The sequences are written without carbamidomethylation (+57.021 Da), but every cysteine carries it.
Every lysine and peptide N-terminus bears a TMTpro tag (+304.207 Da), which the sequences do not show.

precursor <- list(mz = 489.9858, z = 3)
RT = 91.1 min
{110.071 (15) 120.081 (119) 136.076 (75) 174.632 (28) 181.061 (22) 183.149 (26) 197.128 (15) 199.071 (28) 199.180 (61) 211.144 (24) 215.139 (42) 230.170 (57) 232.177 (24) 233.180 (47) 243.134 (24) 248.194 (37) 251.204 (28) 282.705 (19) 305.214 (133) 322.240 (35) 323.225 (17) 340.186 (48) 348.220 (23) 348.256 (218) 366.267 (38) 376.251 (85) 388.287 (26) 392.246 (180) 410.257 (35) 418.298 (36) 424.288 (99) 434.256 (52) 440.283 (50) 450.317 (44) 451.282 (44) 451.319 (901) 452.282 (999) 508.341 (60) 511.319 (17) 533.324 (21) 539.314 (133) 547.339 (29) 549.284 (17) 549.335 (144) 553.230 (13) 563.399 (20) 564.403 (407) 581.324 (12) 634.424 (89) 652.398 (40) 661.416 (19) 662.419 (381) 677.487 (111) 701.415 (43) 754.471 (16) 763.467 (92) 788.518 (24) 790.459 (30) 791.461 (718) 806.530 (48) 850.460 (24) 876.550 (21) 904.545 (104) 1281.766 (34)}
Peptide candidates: {"FPLELIK": "85%", "FPLEIIK": "5%", "FPLELLK": "5%"}
Modifications: only the fixed ones | Matched intensity: 71% | Cleavages seen: 6 of 6
Assigned peaks (top candidate): b1 452.282, y1 451.319, b4 791.461, y2 564.403, b3 662.419, b2 549.335, intact tag 305.214, imm(F) 120.081, y3 677.487, b5 904.545, a1 424.288, a4 763.467, a3 634.424, y4 806.530, int PLE 340.186, int LE-CO 215.139, int PL-CO 183.149, int LE 243.134, int PL 211.144, y4-H2O 788.518, a5 876.550, y2^2+ 282.705

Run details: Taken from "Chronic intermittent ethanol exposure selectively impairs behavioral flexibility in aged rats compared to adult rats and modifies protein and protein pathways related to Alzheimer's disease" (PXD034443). Organism: Rattus norvegicus. Sample details: material: hippocampus; time: aged (70 weeks old at start); tmt mix: ethanol gavage and water gavage rats; fraction: 19. Protein cleavage by trypsin. Mass spectrometer used: Q Exactive HF.